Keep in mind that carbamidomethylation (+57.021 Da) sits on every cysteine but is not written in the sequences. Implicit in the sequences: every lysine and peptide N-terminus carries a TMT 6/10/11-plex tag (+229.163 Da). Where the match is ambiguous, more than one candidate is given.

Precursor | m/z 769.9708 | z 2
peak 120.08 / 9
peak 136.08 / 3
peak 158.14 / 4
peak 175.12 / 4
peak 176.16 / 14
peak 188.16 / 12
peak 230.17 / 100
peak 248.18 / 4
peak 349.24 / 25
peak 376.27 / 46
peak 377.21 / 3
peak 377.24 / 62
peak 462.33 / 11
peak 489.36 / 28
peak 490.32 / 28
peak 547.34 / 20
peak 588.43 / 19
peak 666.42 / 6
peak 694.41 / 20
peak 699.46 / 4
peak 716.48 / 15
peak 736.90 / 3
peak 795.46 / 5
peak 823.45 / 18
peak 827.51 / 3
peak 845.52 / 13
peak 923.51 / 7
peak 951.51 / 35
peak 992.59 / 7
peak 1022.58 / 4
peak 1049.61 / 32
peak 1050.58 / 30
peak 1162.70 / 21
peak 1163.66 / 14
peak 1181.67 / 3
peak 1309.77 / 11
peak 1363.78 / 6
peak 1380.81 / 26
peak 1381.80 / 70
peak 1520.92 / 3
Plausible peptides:
#1 FLGFEQVLK (confidence 99%)
PTMs: only the fixed ones | Molecular formula: C69[13C]8H121N13[15N]2O17 | Monoisotopic mass: 1537.9274 Da | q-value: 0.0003 | Measured neutral mass: 1537.927 Da | Order not fixed by the main ion series: none
Fragment ions:
peak 120.08 / 9 immonium F
peak 136.08 / 3 ?
peak 158.14 / 4 ?
peak 175.12 / 4 ?
peak 176.16 / 14 ?
peak 188.16 / 12 ?
peak 230.17 / 100 tag ion
peak 248.18 / 4 ?
peak 349.24 / 25 a1
peak 376.27 / 46 y1
peak 377.21 / 3 ?
peak 377.24 / 62 b1
peak 462.33 / 11 a2
peak 489.36 / 28 y2
peak 490.32 / 28 b2
peak 547.34 / 20 b3
peak 588.43 / 19 y3
peak 666.42 / 6 a4
peak 694.41 / 20 b4
peak 699.46 / 4 y4-NH3
peak 716.48 / 15 y4
peak 736.90 / 3 ?
peak 795.46 / 5 a5
peak 823.45 / 18 b5
peak 827.51 / 3 y5-H2O
peak 845.52 / 13 y5
peak 923.51 / 7 a6
peak 951.51 / 35 b6
peak 992.59 / 7 y6
peak 1022.58 / 4 a7
peak 1049.61 / 32 y7
peak 1050.58 / 30 b7
peak 1162.70 / 21 y8
peak 1163.66 / 14 b8
peak 1181.67 / 3 ?
peak 1309.77 / 11 ?
peak 1363.78 / 6 ?
peak 1380.81 / 26 ?
peak 1381.80 / 70 ?
peak 1520.92 / 3 ?

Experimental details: Derived from Nematostella vectensis. Experimental condition: material: decellularized mesoglea (extracellular matrix). Digested with trypsin. Acquired on Q Exactive.